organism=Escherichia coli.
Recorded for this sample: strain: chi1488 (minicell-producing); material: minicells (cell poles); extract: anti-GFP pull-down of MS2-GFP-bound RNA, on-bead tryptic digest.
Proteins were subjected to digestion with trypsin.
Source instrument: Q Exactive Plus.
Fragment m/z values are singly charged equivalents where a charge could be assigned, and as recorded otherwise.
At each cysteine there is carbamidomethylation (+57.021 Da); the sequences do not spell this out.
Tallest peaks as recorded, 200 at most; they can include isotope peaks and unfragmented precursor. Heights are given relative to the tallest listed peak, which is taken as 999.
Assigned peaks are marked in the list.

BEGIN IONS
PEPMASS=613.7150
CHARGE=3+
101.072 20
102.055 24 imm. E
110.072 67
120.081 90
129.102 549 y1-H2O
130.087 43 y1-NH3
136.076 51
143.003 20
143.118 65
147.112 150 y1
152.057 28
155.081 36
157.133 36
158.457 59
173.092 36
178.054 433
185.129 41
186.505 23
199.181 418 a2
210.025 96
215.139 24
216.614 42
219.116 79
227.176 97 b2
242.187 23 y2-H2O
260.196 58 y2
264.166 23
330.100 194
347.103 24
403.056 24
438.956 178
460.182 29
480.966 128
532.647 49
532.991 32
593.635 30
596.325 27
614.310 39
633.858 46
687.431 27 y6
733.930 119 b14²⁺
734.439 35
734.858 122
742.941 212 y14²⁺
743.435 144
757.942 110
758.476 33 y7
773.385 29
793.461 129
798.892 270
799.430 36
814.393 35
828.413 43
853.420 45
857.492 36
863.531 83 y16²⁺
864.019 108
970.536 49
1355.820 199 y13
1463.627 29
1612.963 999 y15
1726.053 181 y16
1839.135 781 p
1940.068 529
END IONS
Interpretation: ILKEGIEKGIANSILIK
ID confidence: 99%
Chemical formula: C84H151N21O24
Calculated monoisotopic mass: 1838.1241 Da
Error: -0.5 ppm
Explained intensity: 51%
From protein: Enolase (eno, P0A6Q1)
Taxon: Escherichia coli
Precursor neutral mass: 1838.123 Da